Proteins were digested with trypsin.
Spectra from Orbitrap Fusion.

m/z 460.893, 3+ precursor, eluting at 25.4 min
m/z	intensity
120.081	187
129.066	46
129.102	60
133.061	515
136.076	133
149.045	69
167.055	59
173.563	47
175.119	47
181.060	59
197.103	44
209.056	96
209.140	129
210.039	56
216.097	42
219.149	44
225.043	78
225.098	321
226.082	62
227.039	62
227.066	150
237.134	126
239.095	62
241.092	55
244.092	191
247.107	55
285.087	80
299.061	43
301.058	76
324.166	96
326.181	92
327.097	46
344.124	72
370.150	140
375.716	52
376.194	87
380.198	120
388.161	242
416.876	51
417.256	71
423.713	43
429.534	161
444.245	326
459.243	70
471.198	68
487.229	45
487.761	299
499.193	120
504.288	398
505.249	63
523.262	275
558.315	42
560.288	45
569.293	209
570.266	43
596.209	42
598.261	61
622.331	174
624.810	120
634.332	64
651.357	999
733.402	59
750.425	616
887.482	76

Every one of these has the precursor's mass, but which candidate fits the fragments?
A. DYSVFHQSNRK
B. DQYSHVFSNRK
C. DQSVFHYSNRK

Result: B, DQYSHVFSNRK.

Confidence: firm
What each peak is:
120.081 immonium F
129.102 y1-H2O
136.076 immonium Y
197.103 internal-SH-CO
209.140 internal-HV-CO
216.097 a2
225.098 internal-SH
226.082 b2-H2O
227.066 b2-NH3
237.134 internal-HV
244.092 b2
324.166 internal-SHV
326.181 y5++
370.150 internal-YSH-H2O
375.716 y6++
388.161 internal-YSH
417.256 y3
444.245 y7++
487.229 internal-YSHV
487.761 y8++
504.288 y4
505.249 internal-FSNR
560.288 y9-H2O++
569.293 y9++
624.810 y10-NH3++
634.332 y5-NH3
651.357 y5
733.402 y6-NH3
750.425 y6
887.482 y7